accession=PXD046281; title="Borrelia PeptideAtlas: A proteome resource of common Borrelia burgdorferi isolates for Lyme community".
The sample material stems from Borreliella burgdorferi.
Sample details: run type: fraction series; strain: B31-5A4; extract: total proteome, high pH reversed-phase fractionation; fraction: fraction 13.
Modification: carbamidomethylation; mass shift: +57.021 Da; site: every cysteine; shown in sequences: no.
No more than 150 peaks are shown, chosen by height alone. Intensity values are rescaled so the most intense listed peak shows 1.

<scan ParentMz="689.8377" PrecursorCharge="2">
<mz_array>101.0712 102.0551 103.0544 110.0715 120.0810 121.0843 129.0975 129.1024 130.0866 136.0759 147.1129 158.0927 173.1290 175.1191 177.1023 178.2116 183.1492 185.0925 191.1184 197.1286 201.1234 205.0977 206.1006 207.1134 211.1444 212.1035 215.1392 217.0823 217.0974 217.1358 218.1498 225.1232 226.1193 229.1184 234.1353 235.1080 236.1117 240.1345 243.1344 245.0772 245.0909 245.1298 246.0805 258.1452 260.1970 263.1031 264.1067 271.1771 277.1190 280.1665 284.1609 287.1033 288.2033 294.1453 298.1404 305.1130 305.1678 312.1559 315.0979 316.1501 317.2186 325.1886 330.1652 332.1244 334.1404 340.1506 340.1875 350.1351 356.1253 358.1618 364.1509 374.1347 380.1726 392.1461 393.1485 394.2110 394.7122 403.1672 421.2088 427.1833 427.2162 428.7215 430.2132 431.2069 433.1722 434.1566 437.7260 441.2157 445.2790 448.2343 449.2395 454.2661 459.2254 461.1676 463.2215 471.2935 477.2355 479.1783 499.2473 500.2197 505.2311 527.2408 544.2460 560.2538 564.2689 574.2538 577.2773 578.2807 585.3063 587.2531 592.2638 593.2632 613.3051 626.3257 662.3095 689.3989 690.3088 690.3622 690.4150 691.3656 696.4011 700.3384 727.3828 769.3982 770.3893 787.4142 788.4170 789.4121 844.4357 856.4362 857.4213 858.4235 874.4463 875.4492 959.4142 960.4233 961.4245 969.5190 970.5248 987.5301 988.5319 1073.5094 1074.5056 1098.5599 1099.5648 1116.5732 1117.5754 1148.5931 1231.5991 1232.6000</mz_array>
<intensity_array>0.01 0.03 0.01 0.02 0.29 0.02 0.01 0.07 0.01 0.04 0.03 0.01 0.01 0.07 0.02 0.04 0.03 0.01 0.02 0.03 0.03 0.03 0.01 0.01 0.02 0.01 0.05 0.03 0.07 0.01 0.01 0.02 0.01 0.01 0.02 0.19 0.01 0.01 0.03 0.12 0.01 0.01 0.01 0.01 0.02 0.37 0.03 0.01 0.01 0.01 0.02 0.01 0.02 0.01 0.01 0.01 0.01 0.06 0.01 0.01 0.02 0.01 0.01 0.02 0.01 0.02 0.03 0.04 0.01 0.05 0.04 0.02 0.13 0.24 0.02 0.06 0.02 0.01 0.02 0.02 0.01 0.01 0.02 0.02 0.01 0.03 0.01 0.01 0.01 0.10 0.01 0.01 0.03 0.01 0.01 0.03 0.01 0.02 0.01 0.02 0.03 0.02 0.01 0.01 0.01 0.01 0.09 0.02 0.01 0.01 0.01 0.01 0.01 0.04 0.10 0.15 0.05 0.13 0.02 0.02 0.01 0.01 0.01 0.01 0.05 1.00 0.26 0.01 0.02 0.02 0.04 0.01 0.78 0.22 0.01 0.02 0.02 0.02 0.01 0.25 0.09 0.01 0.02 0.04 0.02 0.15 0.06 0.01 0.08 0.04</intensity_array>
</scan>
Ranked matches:
#1 FDELSPLECLR (0.99)
Molecular formula: C60H95N15O20S | Backbone bonds with an ion: 9 of 10 | Precursor neutral mass: 1377.661 Da
Fragment matches:
| m/z | ion |
|---|---|
| 102.06 | immonium E |
| 120.08 | immonium F |
| 121.08 | immonium F 13C |
| 158.09 | y1-NH3 |
| 173.13 | LS-CO internal |
| 175.12 | y1 |
| 183.15 | PL-CO internal |
| 185.09 | SP internal |
| 201.12 | LS internal |
| 211.14 | PL internal |
| 215.14 | EL-CO internal |
| 217.08 | DE-CO internal |
| 225.12 | EL-H2O internal |
| 235.11 | a2 |
| 236.11 | a2 13C |
| 243.13 | EL internal |
| 245.08 | DE internal |
| 245.09 | b2-H2O |
| 246.08 | DE internal 13C |
| 263.10 | b2 |
| 264.11 | b2 13C |
| 271.18 | y2-NH3 |
| 288.20 | y2 |
| 312.16 | ELS-H2O internal |
| 330.17 | ELS internal |
| 340.15 | DEL-H2O internal |
| 340.19 | PLE internal |
| 358.16 | DEL internal |
| 364.15 | a3 |
| 374.13 | b3-H2O |
| 392.15 | b3 |
| 393.15 | b3 13C |
| 394.21 | y6(2+) |
| 394.71 | y6(2+) 13C |
| 403.17 | LEC internal |
| 427.22 | ELSP internal |
| 428.72 | y7-H2O(2+) |
| 431.21 | y3-NH3 |
| 437.73 | y7(2+) |
| 448.23 | y3 |
| 449.24 | y3 13C |
| 477.24 | a4 |
| 500.22 | PLEC internal |
| 505.23 | b4 |
| 560.25 | y4-NH3 |
| 564.27 | a5 |
| 574.25 | b5-H2O |
| 577.28 | y4 |
| 578.28 | y4 13C |
| 592.26 | b5 |
| 593.26 | b5 13C |
| 613.31 | PLECL internal |
| 769.40 | y6-H2O |
| 770.39 | y6-NH3 |
| 787.41 | y6 |
| 788.42 | y6 13C |
| 789.41 | y6 13C2 |
| 856.44 | y7-H2O |
| 857.42 | y7-NH3 |
| 858.42 | y7-NH3 13C |
| 874.45 | y7 |
| 875.45 | y7 13C |
| 969.52 | y8-H2O |
| 970.52 | y8-H2O 13C |
| 987.53 | y8 |
| 988.53 | y8 13C |
| 1098.56 | y9-H2O |
| 1099.56 | y9-H2O 13C |
| 1116.57 | y9 |
| 1117.58 | y9 13C |
| 1231.60 | y10 |
| 1232.60 | y10 13C |